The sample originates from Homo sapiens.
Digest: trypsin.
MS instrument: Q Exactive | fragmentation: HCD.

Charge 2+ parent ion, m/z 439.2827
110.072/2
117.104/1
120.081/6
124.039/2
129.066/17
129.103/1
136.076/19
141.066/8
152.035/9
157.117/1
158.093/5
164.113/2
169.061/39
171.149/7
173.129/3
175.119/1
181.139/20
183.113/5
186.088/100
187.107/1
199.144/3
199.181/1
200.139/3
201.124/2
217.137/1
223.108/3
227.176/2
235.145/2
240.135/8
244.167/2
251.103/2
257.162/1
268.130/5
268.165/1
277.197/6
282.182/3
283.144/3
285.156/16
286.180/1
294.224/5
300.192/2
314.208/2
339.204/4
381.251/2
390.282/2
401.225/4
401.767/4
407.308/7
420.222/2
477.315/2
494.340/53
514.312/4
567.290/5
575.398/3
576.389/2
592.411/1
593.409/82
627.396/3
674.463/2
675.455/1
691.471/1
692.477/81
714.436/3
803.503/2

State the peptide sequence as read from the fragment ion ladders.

The precursor ion at m/z 439.2827 carries charge 2+, so its neutral mass is 876.551 Da.

y series, C-terminal residue first, counted from water plus a proton (19.018):
y1 181.139: +162.121 = R(+6.02)
y2 294.224: +113.085 = L/I
y3 407.308: +113.084 = L/I
y4 494.340: +87.032 = S
y5 593.409: +99.069 = V
y6 692.477: +99.068 = V
Delta mass, final y ion to intact peptide (MH+): 185.08 = maybe A + N, or G + Q; order not shown

Starting from a proton (1.007), the b series reads from the N-terminus:
b2 186.088: +185.081 = maybe A + N, or G + Q; order not shown
b3 285.156: +99.068 = V

Reading, N- to C-terminus: [185.081]VVSLLR(+6.02) (unresolved stretches are given as masses). Mass does not tell L from I, so L stands for either.

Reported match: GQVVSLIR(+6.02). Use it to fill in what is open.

- GQ: calculated 185.080, observed 185.081
Total: 876.549 Da calculated, 876.551 Da from the precursor.

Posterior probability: 99%
Annotation: 158.093: a2, 164.113: y1-NH3, 169.061: b2-NH3, 171.149: internal-VV-CO, 173.129: internal-SL-CO, 181.139: y1, 183.113: internal-SL-H2O, 186.088: b2, 187.107: internal-VS, 199.144: internal-VV, 199.181: internal-LI-CO, 201.124: internal-SL, 227.176: internal-LI, 257.162: a3, 268.130: b3-NH3, 277.197: y2-NH3, 282.182: internal-VSL-H2O, 285.156: b3, 294.224: y2, 300.192: internal-VSL, 314.208: internal-SLI, 390.282: y3-NH3, 401.767: y7-H2O^2, 407.308: y3, 477.315: y4-NH3, 494.340: y4, 575.398: y5-H2O, 593.409: y5, 674.463: y6-H2O, 675.455: y6-NH3, 692.477: y6, 803.503: y7-NH3